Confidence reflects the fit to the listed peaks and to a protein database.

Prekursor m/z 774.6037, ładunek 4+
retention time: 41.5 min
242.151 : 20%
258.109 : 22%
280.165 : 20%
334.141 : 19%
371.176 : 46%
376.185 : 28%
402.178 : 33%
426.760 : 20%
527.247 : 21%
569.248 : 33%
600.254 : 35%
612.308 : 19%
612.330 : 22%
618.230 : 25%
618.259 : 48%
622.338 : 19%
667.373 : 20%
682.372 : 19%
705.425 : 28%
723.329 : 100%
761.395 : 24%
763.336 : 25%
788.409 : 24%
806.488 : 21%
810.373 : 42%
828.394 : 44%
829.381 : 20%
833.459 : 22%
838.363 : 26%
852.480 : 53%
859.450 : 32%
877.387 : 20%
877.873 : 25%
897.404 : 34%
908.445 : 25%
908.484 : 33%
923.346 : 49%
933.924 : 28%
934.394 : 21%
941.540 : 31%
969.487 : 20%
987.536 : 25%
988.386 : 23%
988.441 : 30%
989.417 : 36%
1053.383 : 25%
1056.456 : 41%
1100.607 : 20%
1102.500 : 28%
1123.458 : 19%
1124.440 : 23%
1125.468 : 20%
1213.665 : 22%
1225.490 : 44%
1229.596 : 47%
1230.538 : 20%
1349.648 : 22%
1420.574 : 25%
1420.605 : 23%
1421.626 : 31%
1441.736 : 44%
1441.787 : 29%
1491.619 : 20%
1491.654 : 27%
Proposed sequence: QELSC[+57.0215]PLC[+57.0215]LQLFDAPVTAEC[+57.0215]GHSFC[+57.0215]R
Reliability: probable
Modified residues: carbamidomethylation on C5, carbamidomethylation on C8, carbamidomethylation on C20 and carbamidomethylation on C25
Theoretical neutral mass: 3094.3769 Da
Precursor mass error: +2.8 ppm
Share of listed intensity explained: 32%
Bonds covered: 12 of 25
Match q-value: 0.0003
Source protein: Tripartite motif-containing protein 72 (Trim72, Q1XH17)
Position in protein: 10-35
Order not fixed by the main ion series: Q1-E2, L3-C5, P6-L7, L9-Q10, F12-D13, P15-T17, A18-E19, G21-H22, S23-R26
Fragment annotation:
242.151 : 20% "unknown"
258.109 : 22% "b2"
280.165 : 20% "unknown"
334.141 : 19% "internal FDA"
371.176 : 46% "internal C[+57.0215]PL"
376.185 : 28% "unknown"
402.178 : 33% "unknown"
426.760 : 20% "unknown"
527.247 : 21% "unknown"
569.248 : 33% "y4"
600.254 : 35% "b5-H2O"
612.308 : 19% "unknown"
612.330 : 22% "unknown"
618.230 : 25% "unknown"
618.259 : 48% "b5"
622.338 : 19% "unknown"
667.373 : 20% "unknown"
682.372 : 19% "unknown"
705.425 : 28% "unknown"
723.329 : 100% "unknown"
761.395 : 24% "unknown"
763.336 : 25% "y6"
788.409 : 24% "unknown"
806.488 : 21% "unknown"
810.373 : 42% "b7-H2O"
828.394 : 44% "b7"
829.381 : 20% "unknown"
833.459 : 22% "unknown"
838.363 : 26% "unknown"
852.480 : 53% "unknown"
859.450 : 32% "unknown"
877.387 : 20% "y15^2"
877.873 : 25% "unknown"
897.404 : 34% "unknown"
908.445 : 25% "unknown"
908.484 : 33% "unknown"
923.346 : 49% "y7"
933.924 : 28% "y16^2"
934.394 : 21% "unknown"
941.540 : 31% "unknown"
969.487 : 20% "unknown"
987.536 : 25% "unknown"
988.386 : 23% "unknown"
988.441 : 30% "b8"
989.417 : 36% "y17-NH3^2"
1053.383 : 25% "unknown"
1056.456 : 41% "unknown"
1100.607 : 20% "unknown"
1102.500 : 28% "unknown"
1123.458 : 19% "y9"
1124.440 : 23% "unknown"
1125.468 : 20% "unknown"
1213.665 : 22% "unknown"
1225.490 : 44% "unknown"
1229.596 : 47% "b10"
1230.538 : 20% "unknown"
1349.648 : 22% "unknown"
1420.574 : 25% "unknown"
1420.605 : 23% "y12"
1421.626 : 31% "unknown"
1441.736 : 44% "unknown"
1441.787 : 29% "unknown"
1491.619 : 20% "unknown"
1491.654 : 27% "y13"

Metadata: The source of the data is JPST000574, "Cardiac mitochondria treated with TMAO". Taxon: Mus musculus. The study asks whether trimethylamine N-oxide (TMAO), elevated when brown adipose tissue fails in heart failure, impairs cardiac mitochondria. Cardiac mitochondrial fractions from wild-type mice infused with TMAO or PBS were separated by SDS-PAGE; each lane was cut into 7 gel sections and each section digested and injected in duplicate. Sample conditions: run type: fraction series; material: cardiac mitochondria; extract: SDS-PAGE in-gel tryptic digest. Protease: trypsin. For these measurements the instrument was TripleTOF 5600.